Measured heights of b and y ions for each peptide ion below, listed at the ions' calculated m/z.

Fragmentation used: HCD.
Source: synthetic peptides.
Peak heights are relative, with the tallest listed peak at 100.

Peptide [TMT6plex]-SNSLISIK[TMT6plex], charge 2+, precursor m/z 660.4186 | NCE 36
[317.202] 29 (b1)
[376.276] 91 (y1)
[431.245] 22 (b2)
[489.360] 35 (y2)
[518.277] 48 (b3)
[576.392] 100 (y3)
[631.361] 84 (b4)
[689.476] 58 (y4)
[744.445] 77 (b5)
[802.560] 20 (y5)
[831.477] 52 (b6)
[889.592] 20 (y6)
[944.561] 19 (b7)
[1003.635] 22 (y7)

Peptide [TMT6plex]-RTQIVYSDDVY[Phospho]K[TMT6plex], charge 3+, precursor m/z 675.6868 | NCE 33
[308.192] 10 (b3^2)
[359.691] 11 (y3^2)
[364.734] 16 (b4^2)
[376.276] 31 (y1)
[386.271] 3 (b1)
[414.269] 52 (b5^2)
[417.204] 8 (y4^2)
[495.800] 29 (b6^2)
[518.234] 3 (y6^2)
[539.316] 22 (b7^2)
[596.830] 80 (b8^2)
[599.765] 6 (y7^2)
[615.378] 3 (b3)
[619.305] 50 (y2)
[654.343] 100 (b9^2)
[703.878] 21 (b10^2)
[718.374] 39 (y3)
[728.462] 4 (b4)
[825.392] 4 (b11^2)
[827.530] 10 (b5)
[833.401] 33 (y4)
[948.428] 10 (y5)
[990.593] 4 (b6)
[1035.460] 13 (y6)
[1192.652] 5 (b8)
[1198.523] 11 (y7)
[1297.591] 4 (y8)
[1307.679] 3 (b9)

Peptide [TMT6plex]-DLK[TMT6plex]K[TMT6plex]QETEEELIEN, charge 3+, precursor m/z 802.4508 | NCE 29
[133.061] 38 (y1)
[262.103] 20 (y2)
[345.197] 12 (b1)
[375.187] 5 (y3)
[586.902] 5 (b4^2)
[650.931] 5 (b5^2)
[765.977] 5 (b7^2)
[830.498] 12 (b8^2)
[895.019] 23 (b9^2)
[959.540] 100 (b10^2)
[1016.082] 65 (b11^2)
[1072.625] 20 (b12^2)
[1137.146] 8 (b13^2)

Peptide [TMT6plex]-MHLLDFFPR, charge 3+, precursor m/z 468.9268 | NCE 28
[175.119] 3 (y1)
[249.638] 28 (b2^2)
[272.172] 10 (y2)
[283.658] 2 (y4^2)
[306.180] 54 (b3^2)
[361.211] 10 (b1)
[362.723] 14 (b4^2)
[397.713] 2 (y6^2)
[419.240] 13 (y3)
[420.236] 44 (b5^2)
[454.255] 2 (y7^2)
[493.770] 4 (b6^2)
[498.270] 100 (b2)
[566.309] 35 (y4)
[567.304] 12 (b7^2)
[611.354] 23 (b3)
[681.336] 64 (y5)
[794.420] 28 (y6)
[839.465] 2 (b5)
[907.504] 2 (y7)

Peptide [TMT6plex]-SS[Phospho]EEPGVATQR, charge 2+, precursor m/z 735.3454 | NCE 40
[175.119] 78 (y1)
[303.178] 11 (y2)
[317.202] 34 (b1)
[404.225] 17 (y3)
[475.262] 14 (y4)
[631.352] 5 (y6)
[728.405] 100 (y7)
[742.286] 20 (b4)
[857.448] 17 (y8)
[896.360] 9 (b6)
[986.490] 24 (y9)
[995.428] 5 (b7)
[1066.466] 5 (b8)

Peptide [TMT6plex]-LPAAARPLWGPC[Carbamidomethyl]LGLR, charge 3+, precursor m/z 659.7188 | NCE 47
[175.119] 78 (y1)
[288.203] 4 (y2)
[343.254] 100 (b1)
[345.224] 11 (y3)
[405.263] 8 (b6^2)
[440.307] 6 (b2)
[453.790] 2 (b7^2)
[458.309] 11 (y4)
[510.332] 7 (b8^2)
[511.344] 35 (b3)
[582.381] 38 (b4)
[603.371] 4 (b9^2)
[631.882] 24 (b10^2)
[653.418] 13 (b5)
[680.409] 2 (b11^2)
[715.392] 15 (y6)
[760.424] 5 (b12^2)
[769.425] 3 (y14^2)
[772.413] 37 (y7)
[817.951] 9 (y15^2)
[845.477] 2 (b14^2)
[958.493] 18 (y8)
[1071.577] 5 (y9)
[1168.630] 35 (y10)

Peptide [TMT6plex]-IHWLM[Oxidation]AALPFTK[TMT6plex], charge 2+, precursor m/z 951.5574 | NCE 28
[343.254] 38 (b1)
[376.276] 17 (y1)
[477.323] 15 (y2)
[480.313] 37 (b2)
[666.393] 31 (b3)
[721.445] 100 (y4)
[779.477] 30 (b4)
[780.434] 38 (y11^2)
[834.529] 23 (y5)
[905.566] 26 (y6)
[926.512] 11 (b5)
[997.549] 14 (b6)
[1068.586] 25 (b7)
[1123.638] 15 (y8)
[1181.670] 39 (b8)
[1236.722] 18 (y9)
[1422.802] 17 (y10)

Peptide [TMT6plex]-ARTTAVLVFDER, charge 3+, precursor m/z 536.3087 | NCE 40
[175.119] 41 (y1)
[229.158] 5 (b2^2)
[279.682] 1 (b3^2)
[301.207] 2 (b1)
[304.162] 100 (y2)
[330.206] 4 (b4^2)
[365.724] 10 (b5^2)
[415.258] 23 (b6^2)
[419.188] 4 (y3)
[471.800] 32 (b7^2)
[521.335] 13 (b8^2)
[566.257] 14 (y4)
[594.869] 3 (b9^2)
[652.382] 14 (b10^2)
[665.325] 13 (y5)
[716.904] 1 (b11^2)
[730.441] 8 (b5)
[778.409] 14 (y6)
[829.509] 16 (b6)
[877.478] 4 (y7)
[942.593] 13 (b7)
[948.515] 3 (y8)
[1041.662] 4 (b8)
[1049.563] 2 (y9)
[1150.610] 3 (y10)

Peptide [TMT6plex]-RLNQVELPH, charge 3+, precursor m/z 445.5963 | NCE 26
[156.077] 11 (y1)
[253.130] 13 (y2)
[366.214] 1 (y3)
[371.232] 4 (b4^2)
[420.766] 7 (b5^2)
[485.288] 82 (b6^2)
[495.256] 2 (y4)
[541.830] 100 (b7^2)
[590.356] 8 (b8^2)
[594.325] 1 (y5)
[969.568] 7 (b6)
[1082.652] 2 (b7)

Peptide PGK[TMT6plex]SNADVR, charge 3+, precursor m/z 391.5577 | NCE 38
[155.081] 9 (b2)
[175.119] 24 (y1)
[256.673] 6 (b3^2)
[274.187] 100 (y2)
[300.189] 10 (b4^2)
[357.211] 2 (b5^2)
[389.214] 6 (y3)
[450.243] 3 (b7^2)
[460.251] 6 (y4)
[509.796] 2 (y7^2)
[512.339] 3 (b3)
[538.307] 15 (y8^2)
[574.294] 3 (y5)
[599.371] 2 (b4)
[661.326] 5 (y6)